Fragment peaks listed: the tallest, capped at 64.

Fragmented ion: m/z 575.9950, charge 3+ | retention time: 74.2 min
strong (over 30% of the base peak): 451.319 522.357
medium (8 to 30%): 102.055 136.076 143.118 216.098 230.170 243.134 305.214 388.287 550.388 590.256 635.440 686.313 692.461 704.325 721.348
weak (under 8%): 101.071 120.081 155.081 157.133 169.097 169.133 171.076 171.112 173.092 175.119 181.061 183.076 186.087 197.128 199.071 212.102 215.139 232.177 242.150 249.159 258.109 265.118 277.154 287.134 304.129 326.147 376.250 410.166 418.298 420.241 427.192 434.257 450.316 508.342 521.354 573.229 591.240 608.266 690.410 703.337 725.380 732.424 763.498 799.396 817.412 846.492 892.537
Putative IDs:
- TNAGTYLLEAGLAK(+304.21) (99%)
Precursor mass error: -0.1 ppm; Explained intensity: 73%; Backbone bonds with an ion: 10 of 13; Order taken from the database: T1-N2, G4-Y6
Explained peaks: y1+ 451.319; y2+ 522.357; y3+ 635.440; y4+ 692.461; y5+ 763.498; y6+ 892.537; b2+ 216.098; b3+ 287.134; b6+ 608.266; b7+ 721.348; b2-NH3+ 199.071; b4-H2O+ 326.147; b5-H2O+ 427.192; b6-H2O+ 590.256; b6-NH3+ 591.240; b7-H2O+ 703.337; b7-NH3+ 704.325; b8-NH3+ 817.412; GL-CO internal 143.118; GL internal 171.112; NA internal 186.087; LE-CO internal 215.139; AGL internal 242.150; LE internal 243.134; YL-CO internal 249.159; EAG internal 258.109; TY internal 265.118; YL internal 277.154; immonium E 102.055; immonium Y 136.076; tag ion 305.214

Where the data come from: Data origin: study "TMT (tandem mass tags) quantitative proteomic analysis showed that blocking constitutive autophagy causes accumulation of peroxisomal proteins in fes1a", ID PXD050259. Species sampled: Arabidopsis thaliana. The sample: material: seedlings; medium: MS solid medium. Peptides were generated by digestion with trypsin. Tandem mass spectra were obtained on Q Exactive HF by means of HCD fragmentation.